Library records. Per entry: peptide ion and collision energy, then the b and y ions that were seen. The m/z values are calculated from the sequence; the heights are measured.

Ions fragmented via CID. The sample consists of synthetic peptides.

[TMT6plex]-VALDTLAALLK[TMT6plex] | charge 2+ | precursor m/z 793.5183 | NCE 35
{329.239, 15} (b1)
{372.763, 2} (y5^2)
{376.276, 100} (y1)
{400.276, 19} (b2)
{429.305, 3} (y6^2)
{489.360, 40} (y2)
{513.360, 19} (b3)
{537.342, 3} (y8^2)
{593.884, 9} (y9^2)
{602.444, 34} (y3)
{628.387, 76} (b4)
{629.403, 16} (y10^2)
{673.481, 31} (y4)
{729.434, 50} (b5)
{744.518, 49} (y5)
{842.518, 25} (b6)
{857.602, 17} (y6)
{913.556, 23} (b7)
{958.650, 54} (y7)
{984.593, 31} (b8)
{1073.677, 20} (y8)
{1097.677, 36} (b9)
{1186.761, 16} (y9)
{1210.761, 41} (b10)
{1257.798, 23} (y10)

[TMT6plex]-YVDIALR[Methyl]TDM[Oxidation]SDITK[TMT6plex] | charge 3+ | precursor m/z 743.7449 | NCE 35
{376.276, 12} (y1)
{393.234, 13} (b1)
{477.323, 19} (y2)
{492.302, 7} (b2)
{537.829, 6} (b7^2)
{578.292, 3} (y8^2)
{588.353, 4} (b8^2)
{590.407, 69} (y3)
{607.329, 77} (b3)
{645.866, 100} (b9^2)
{705.434, 14} (y4)
{719.892, 9} (y10^2)
{720.413, 14} (b4)
{755.411, 2} (y11^2)
{762.900, 4} (b11^2)
{791.450, 16} (b5)
{792.466, 16} (y5)
{811.953, 49} (y12^2)
{820.414, 79} (b12^2)
{869.466, 13} (y13^2)
{876.956, 15} (b13^2)
{904.534, 18} (b6)
{919.001, 15} (y14^2)
{927.479, 6} (b14^2)
{939.502, 31} (y6)
{1054.529, 2} (y7)
{1074.651, 2} (b7)
{1155.576, 3} (y8)
{1290.725, 3} (b9)

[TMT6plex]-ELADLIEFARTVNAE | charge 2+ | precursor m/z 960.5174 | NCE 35
{359.213, 19} (b1)
{472.297, 16} (b2)
{543.334, 14} (b3)
{658.361, 100} (b4)
{689.358, 8} (y6)
{694.393, 12} (b10^2)
{744.917, 8} (b11^2)
{760.395, 10} (y7)
{771.445, 33} (b5)
{794.451, 18} (b12^2)
{851.472, 48} (b13^2)
{884.529, 27} (b6)
{886.991, 32} (b14^2)
{907.463, 31} (y8)
{1013.572, 31} (b7)
{1036.506, 27} (y9)
{1149.590, 23} (y10)
{1160.640, 10} (b8)
{1231.677, 8} (b9)
{1262.674, 80} (y11)
{1377.701, 16} (y12)
{1387.778, 2} (b10)
{1448.738, 18} (y13)
{1561.822, 16} (y14)
{1587.894, 2} (b12)

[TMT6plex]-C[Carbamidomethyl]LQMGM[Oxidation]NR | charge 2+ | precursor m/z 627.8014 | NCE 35
{247.113, 8} (y4^2)
{289.162, 19} (y2)
{312.633, 3} (y5^2)
{376.663, 70} (y6^2)
{390.201, 95} (b1)
{433.205, 22} (y7^2)
{436.197, 16} (y3)
{493.219, 22} (y4)
{503.285, 73} (b2)
{631.344, 46} (b3)
{752.318, 46} (y6)
{762.384, 100} (b4)
{819.405, 62} (b5)
{865.402, 51} (y7)
{966.441, 30} (b6)
{1080.484, 43} (b7)

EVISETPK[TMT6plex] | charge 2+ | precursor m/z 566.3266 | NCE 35
{229.118, 7} (b2)
{342.202, 9} (b3)
{376.276, 35} (y1)
{395.729, 2} (y5^2)
{429.234, 7} (b4)
{452.271, 20} (y6^2)
{473.328, 100} (y2)
{501.805, 6} (y7^2)
{574.376, 45} (y3)
{659.325, 35} (b6)
{703.419, 12} (y4)
{756.377, 10} (b7)
{790.451, 25} (y5)
{903.535, 6} (y6)

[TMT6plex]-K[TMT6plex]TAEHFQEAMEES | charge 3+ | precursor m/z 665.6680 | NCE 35
{444.781, 2} (b4^2)
{495.176, 4} (y4)
{513.311, 10} (b5^2)
{587.428, 100} (b1)
{650.874, 13} (b7^2)
{715.396, 23} (b8^2)
{750.914, 56} (b9^2)
{816.434, 52} (b10^2)
{880.956, 56} (b11^2)
{945.477, 2} (b12^2)

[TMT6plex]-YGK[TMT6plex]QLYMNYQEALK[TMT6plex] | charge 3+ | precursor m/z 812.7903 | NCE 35
{345.223, 9} (y4^2)
{376.276, 100} (y1)
{393.234, 6} (b1)
{404.260, 4} (b3^2)
{450.255, 4} (b2)
{468.289, 23} (b4^2)
{489.360, 68} (y2)
{490.784, 9} (y6^2)
{524.831, 28} (b5^2)
{547.806, 2} (y7^2)
{560.397, 52} (y3)
{606.363, 75} (b6^2)
{613.326, 12} (y8^2)
{671.883, 63} (b7^2)
{689.440, 60} (y4)
{694.858, 10} (y9^2)
{728.905, 70} (b8^2)
{751.400, 27} (y10^2)
{817.498, 9} (y5)
{874.466, 98} (b10^2)
{935.571, 12} (b4)
{938.987, 48} (b11^2)
{974.506, 53} (b12^2)
{980.561, 27} (y6)
{994.058, 10} (y12^2)
{1022.569, 31} (y13^2)
{1031.048, 40} (b13^2)
{1048.656, 10} (b5)
{1094.604, 32} (y7)
{1211.719, 8} (b6)
{1225.645, 11} (y8)
{1342.759, 4} (b7)
{1388.708, 9} (y9)
{1456.802, 4} (b8)
{1619.866, 3} (b9)
{1629.851, 2} (y11)

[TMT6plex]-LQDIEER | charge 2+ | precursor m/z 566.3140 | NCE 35
{175.119, 14} (y1)
{304.162, 77} (y2)
{331.161, 1} (y5^2)
{343.254, 10} (b1)
{433.204, 5} (y3)
{471.313, 8} (b2)
{546.288, 100} (y4)
{586.340, 95} (b3)
{661.315, 6} (y5)
{699.424, 15} (b4)
{789.374, 10} (y6)
{828.466, 98} (b5)
{957.509, 26} (b6)

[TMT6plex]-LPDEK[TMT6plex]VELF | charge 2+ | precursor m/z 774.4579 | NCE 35
{343.254, 62} (b1)
{440.307, 3} (b2)
{497.295, 33} (y6^2)
{507.281, 6} (y4)
{521.321, 26} (b5^2)
{554.808, 1} (y7^2)
{555.334, 70} (b3)
{570.855, 19} (b6^2)
{603.334, 4} (y8^2)
{635.376, 80} (b7^2)
{684.377, 16} (b4)
{691.918, 40} (b8^2)
{864.539, 14} (y5)
{993.582, 57} (y6)
{1041.635, 9} (b5)
{1108.609, 3} (y7)
{1140.703, 1} (b6)
{1205.661, 100} (y8)
{1269.745, 1} (b7)

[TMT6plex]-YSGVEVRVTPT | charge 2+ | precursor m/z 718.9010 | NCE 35
{217.118, 4} (y2)
{318.166, 4} (y3)
{393.234, 21} (b1)
{401.227, 2} (y7^2)
{479.272, 2} (y9^2)
{480.266, 11} (b2)
{510.787, 36} (b7^2)
{522.788, 2} (y10^2)
{537.287, 21} (b3)
{560.322, 11} (b8^2)
{573.336, 11} (y5)
{610.845, 32} (b9^2)
{636.355, 21} (b4)
{659.372, 17} (b10^2)
{672.404, 96} (y6)
{765.398, 100} (b5)
{801.446, 11} (y7)
{864.466, 11} (b6)
{900.515, 6} (y8)
{957.536, 19} (y9)
{1020.568, 2} (b7)
{1044.568, 38} (y10)
{1119.636, 6} (b8)
{1220.684, 8} (b9)

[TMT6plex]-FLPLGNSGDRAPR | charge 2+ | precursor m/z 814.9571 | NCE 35
{272.172, 6} (y2)
{343.209, 17} (y3)
{377.239, 29} (b1)
{465.231, 1} (y9^2)
{490.323, 38} (b2)
{499.310, 65} (y4)
{570.299, 9} (y11^2)
{587.375, 3} (b3)
{614.337, 3} (y5)
{626.841, 9} (y12^2)
{643.856, 9} (b10^2)
{671.358, 4} (y6)
{679.375, 4} (b11^2)
{700.460, 13} (b4)
{727.901, 22} (b12^2)
{757.481, 10} (b5)
{758.390, 9} (y7)
{871.524, 7} (b6)
{872.433, 3} (y8)
{929.455, 3} (y9)
{958.556, 3} (b7)
{1015.577, 3} (b8)
{1130.604, 100} (b9)
{1139.592, 20} (y11)
{1252.676, 7} (y12)
{1286.705, 7} (b10)
{1357.743, 7} (b11)
{1454.795, 9} (b12)

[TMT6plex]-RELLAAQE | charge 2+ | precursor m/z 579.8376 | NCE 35
{276.119, 3} (y2)
{347.156, 1} (y3)
{371.245, 7} (b4^2)
{386.271, 6} (b1)
{406.763, 20} (b5^2)
{418.193, 1} (y4)
{442.282, 22} (b6^2)
{506.311, 100} (b7^2)
{515.314, 39} (b2)
{531.277, 5} (y5)
{628.398, 5} (b3)
{644.361, 2} (y6)
{741.482, 8} (b4)
{812.519, 17} (b5)
{883.556, 27} (b6)
{1011.615, 6} (b7)